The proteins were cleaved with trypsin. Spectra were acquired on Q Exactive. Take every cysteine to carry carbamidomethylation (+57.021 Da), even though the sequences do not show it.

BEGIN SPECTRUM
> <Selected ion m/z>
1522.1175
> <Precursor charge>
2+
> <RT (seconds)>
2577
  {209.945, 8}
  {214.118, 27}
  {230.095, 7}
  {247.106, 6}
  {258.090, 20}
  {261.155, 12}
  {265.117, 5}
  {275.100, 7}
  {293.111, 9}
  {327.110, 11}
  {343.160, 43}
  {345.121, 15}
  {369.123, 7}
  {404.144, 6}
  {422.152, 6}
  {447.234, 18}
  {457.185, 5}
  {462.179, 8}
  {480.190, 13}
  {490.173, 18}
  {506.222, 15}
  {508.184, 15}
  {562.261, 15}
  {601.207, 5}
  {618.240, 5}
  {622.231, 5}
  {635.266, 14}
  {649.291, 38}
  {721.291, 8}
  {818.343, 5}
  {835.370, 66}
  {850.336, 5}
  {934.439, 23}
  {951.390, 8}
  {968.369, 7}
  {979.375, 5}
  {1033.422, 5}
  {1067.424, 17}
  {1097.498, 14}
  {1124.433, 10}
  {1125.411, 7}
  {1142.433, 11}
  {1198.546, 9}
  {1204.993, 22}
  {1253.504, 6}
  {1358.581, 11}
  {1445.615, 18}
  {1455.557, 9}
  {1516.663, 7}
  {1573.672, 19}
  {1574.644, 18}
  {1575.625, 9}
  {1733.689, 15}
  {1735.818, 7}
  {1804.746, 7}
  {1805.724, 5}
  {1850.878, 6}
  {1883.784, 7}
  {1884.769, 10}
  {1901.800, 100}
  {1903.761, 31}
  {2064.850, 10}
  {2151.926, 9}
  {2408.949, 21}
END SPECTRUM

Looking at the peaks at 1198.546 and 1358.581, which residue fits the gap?
For a gap of 160.035, the match is cysteine (C) with carbamidomethylation, with residue mass 160.031.

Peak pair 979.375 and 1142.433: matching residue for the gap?
Measured gap 163.058 versus residue mass 163.063: a match to tyrosine (Y).

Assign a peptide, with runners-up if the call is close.
#1 NVEYEPCSYPACGASCTYVWSDWNK, probability 99%

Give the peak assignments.
261.155 y2; 447.234 y3; 562.261 y4; 649.291 y5; 835.370 y6; 934.439 y7; 1097.498 y8; 1198.546 y9; 1358.581 y10; 1445.615 y11; 1516.663 y12; 1573.672 y13; 1733.689 y14; 1804.746 y15; 1901.800 y16; 951.390 y16 2+; 2064.850 y17; 2408.949 y20; 1204.993 y20 2+; 214.118 b2; 343.160 b3; 506.222 b4; 635.266 b5; 979.375 b8; 1142.433 b9; 818.343 y6-NH3; 1883.784 y16-H2O; 1884.769 y16-NH3; 1067.424 y18-H2O 2+; 618.240 b5-NH3; 1124.433 b9-H2O; 1125.411 b9-NH3; 230.095 int(PC-CO); 247.106 int(TY-H2O); 258.090 int(PC); 265.117 int(TY); 275.100 int(EY-H2O); 293.111 int(EY); 327.110 int(PCS-H2O); 345.121 int(PCS); 404.144 int(EYE-H2O); 422.152 int(EYE); 457.185 int(PACGA); 508.184 int(PCSY)

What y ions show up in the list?
y2, y3, y4, y5, y6, y7, y8, y9, y10, y11, y12, y13, y14, y15, y16, y17 and y20.

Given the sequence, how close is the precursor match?
Error -1.8 ppm vs. calculated m/z 1522.1202.

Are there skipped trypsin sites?
There are none.